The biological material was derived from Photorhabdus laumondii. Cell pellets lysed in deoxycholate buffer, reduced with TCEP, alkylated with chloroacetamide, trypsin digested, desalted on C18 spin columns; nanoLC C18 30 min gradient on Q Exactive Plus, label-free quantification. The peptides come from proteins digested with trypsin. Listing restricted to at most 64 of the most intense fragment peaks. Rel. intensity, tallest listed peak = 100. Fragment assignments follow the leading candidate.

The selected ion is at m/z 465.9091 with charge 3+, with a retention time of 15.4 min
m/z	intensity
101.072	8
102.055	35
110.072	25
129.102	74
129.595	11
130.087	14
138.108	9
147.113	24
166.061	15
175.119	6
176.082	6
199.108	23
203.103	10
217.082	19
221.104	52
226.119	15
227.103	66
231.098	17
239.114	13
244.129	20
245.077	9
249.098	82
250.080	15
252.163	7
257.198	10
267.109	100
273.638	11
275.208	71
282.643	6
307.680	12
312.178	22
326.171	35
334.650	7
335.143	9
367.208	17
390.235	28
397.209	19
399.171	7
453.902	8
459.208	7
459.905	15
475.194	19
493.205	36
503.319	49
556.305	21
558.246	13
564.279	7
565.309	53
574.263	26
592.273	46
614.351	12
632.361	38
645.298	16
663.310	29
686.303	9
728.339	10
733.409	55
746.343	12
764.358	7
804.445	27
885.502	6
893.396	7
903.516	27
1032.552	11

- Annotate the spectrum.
  147.113 [y1]; 275.208 [y2]; 138.108 [y2++]; 390.235 [y3]; 503.319 [y4]; 252.163 [y4++]; 632.361 [y5]; 733.409 [y6]; 367.208 [y6++]; 804.445 [y7]; 903.516 [y8]; 1032.552 [y9]; 565.309 [y10++]; 267.109 [b2]; 493.205 [b4]; 592.273 [b5]; 663.310 [b6]; 764.358 [b7]; 893.396 [b8]; 129.102 [y1-H2O]; 130.087 [y1-NH3]; 257.198 [y2-H2O]; 129.595 [y2-NH3++]; 614.351 [y5-H2O]; 307.680 [y5-H2O++]; 885.502 [y8-H2O]; 556.305 [y10-H2O++]; 249.098 [b2-H2O]; 475.194 [b4-H2O]; 574.263 [b5-H2O]; 645.298 [b6-H2O]; 746.343 [b7-H2O]; 102.055 [a1]; 239.114 [a2]; 564.279 [a5]; 459.905 [parent-H2O+++]; 199.108 [internal PE-CO]; 203.103 [internal TE-CO]; 227.103 [internal PE]; 231.098 [internal TE]; 244.129 [internal DK]; 326.171 [internal PEV]; 397.209 [internal PEVA]; 459.208 [internal TELD]; 110.072 [imm. H]

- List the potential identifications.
  EHPEVATELDKK (99%)

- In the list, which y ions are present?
  y1, y2, y3, y4, y5, y6, y7, y8, y9 and y10.